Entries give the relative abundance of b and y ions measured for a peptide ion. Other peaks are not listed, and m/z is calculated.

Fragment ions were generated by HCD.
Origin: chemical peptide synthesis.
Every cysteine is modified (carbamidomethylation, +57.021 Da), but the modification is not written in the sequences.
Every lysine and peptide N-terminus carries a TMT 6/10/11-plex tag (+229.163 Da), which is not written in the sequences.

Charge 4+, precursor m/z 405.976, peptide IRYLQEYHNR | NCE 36
175.119, 50 y1; 213.614, 66 y3++; 250.181, 40 b2++; 289.162, 97 y2; 295.146, 15 y4++
331.713, 29 b3++; 343.254, 11 b1; 388.255, 52 b4++; 426.221, 100 y3; 452.284, 90 b5++
499.355, 3 b2; 516.806, 81 b6++; 589.284, 23 y4; 598.337, 12 b7++; 639.821, 1 y9++
718.327, 12 y5; 775.503, 8 b4; 846.385, 4 y6; 903.561, 9 b5; 1032.604, 10 b6

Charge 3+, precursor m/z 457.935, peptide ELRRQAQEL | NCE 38
132.102, 53 y1; 314.703, 11 b3++; 359.213, 68 b1; 392.753, 21 b4++; 450.754, 58 y7++
456.782, 11 b5++; 472.297, 5 b2; 492.301, 100 b6++; 507.296, 68 y8++; 556.330, 11 b7++
620.852, 5 b8++

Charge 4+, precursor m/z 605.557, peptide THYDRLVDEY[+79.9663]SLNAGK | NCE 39
252.671, 2 y3++; 331.218, 9 b1; 373.687, 3 b4++; 376.276, 42 y1; 410.554, 7 b8+++
433.297, 100 y2; 451.738, 17 b5++; 453.568, 2 b9+++; 504.334, 50 y3; 508.280, 6 b6++
534.578, 3 b10+++; 557.814, 19 b7++; 563.589, 3 b11+++; 615.327, 76 b8++; 618.377, 19 y4
631.340, 3 b3; 679.849, 49 b9++; 746.367, 13 b4; 801.364, 14 b10++; 844.880, 13 b11++
958.443, 4 b13++

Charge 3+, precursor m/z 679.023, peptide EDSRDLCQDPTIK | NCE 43
344.234, 4 y4++; 359.213, 18 b1; 376.276, 100 y1; 416.704, 37 b5++; 473.246, 6 b6++
474.240, 70 b2; 489.360, 41 y2; 553.261, 6 b7++; 561.272, 10 b3; 590.407, 26 y3
617.290, 14 b8++; 674.804, 75 b9++; 687.460, 95 y4; 717.373, 3 b4; 723.330, 3 b10++
773.854, 3 b11++; 781.414, 8 y11++; 802.487, 4 y5; 830.396, 2 b12++; 832.400, 6 b5
1090.576, 1 y7; 1105.515, 3 b7; 1233.573, 2 b8; 1348.600, 7 b9

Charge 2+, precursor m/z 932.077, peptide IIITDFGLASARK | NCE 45
343.254, 100 b1; 376.276, 41 y1; 456.338, 51 b2; 569.422, 9 b3; 603.414, 4 y3
785.497, 15 b5; 932.565, 6 b6; 989.587, 6 b7; 1078.657, 37 y8; 1193.684, 5 y9
1520.900, 7 y12

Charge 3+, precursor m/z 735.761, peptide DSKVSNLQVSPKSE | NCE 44
148.060, 4 y1; 235.092, 7 y2; 345.197, 65 b1; 395.247, 29 b3++; 432.229, 19 b2
444.781, 20 b4++; 488.297, 33 b5++; 545.319, 100 b6++; 592.350, 16 y3; 601.861, 28 b7++
665.890, 30 b8++; 689.403, 63 y4; 715.424, 3 b9++; 758.940, 2 b10++; 776.435, 36 y5
789.487, 12 b3; 875.504, 11 y6; 888.555, 6 b4; 975.588, 3 b5; 1003.562, 4 y7
1089.630, 14 b6; 1116.646, 2 y8; 1202.714, 5 b7; 1330.773, 4 b8

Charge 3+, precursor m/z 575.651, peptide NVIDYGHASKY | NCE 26
182.081, 30 y1; 443.282, 5 b2; 446.248, 13 y6++; 514.772, 58 b7++; 527.780, 72 y7++
539.339, 13 y2; 550.290, 35 b8++; 556.366, 5 b3; 585.293, 4 y8++; 593.806, 10 b9++
626.371, 76 y3; 671.393, 100 b4; 697.408, 87 y4; 834.456, 18 b5; 891.477, 82 b6

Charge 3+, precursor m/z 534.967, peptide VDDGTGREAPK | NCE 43
237.168, 21 y2++; 329.239, 15 b1; 376.276, 43 y1; 444.266, 36 b2; 465.746, 18 b7++
473.328, 100 y2; 522.804, 98 y8++; 530.267, 11 b8++; 544.366, 22 y3; 559.292, 64 b3
580.317, 35 y9++; 616.314, 16 b4; 637.831, 11 y10++; 673.408, 10 y4; 717.362, 12 b5
774.383, 12 b6

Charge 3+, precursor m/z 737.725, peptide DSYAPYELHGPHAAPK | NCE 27
345.197, 19 b1; 376.276, 21 y1; 376.734, 24 y5++; 425.261, 27 y6++; 432.229, 9 b2
453.772, 90 y7++; 473.328, 100 y2; 522.301, 69 y8++; 544.366, 68 y3; 578.843, 49 y9++
595.292, 10 b3; 615.403, 36 y4; 653.319, 29 b9++; 666.330, 45 b4; 681.830, 56 b10++
730.356, 8 b11++; 752.462, 13 y5; 773.422, 27 y12++; 798.886, 34 b12++; 834.404, 30 b13++
849.514, 38 y6; 869.923, 31 b14++; 906.536, 28 y7; 926.446, 6 b6; 933.989, 7 y15++
1055.488, 30 b7; 1168.572, 27 b8; 1305.631, 14 b9; 1362.653, 7 b10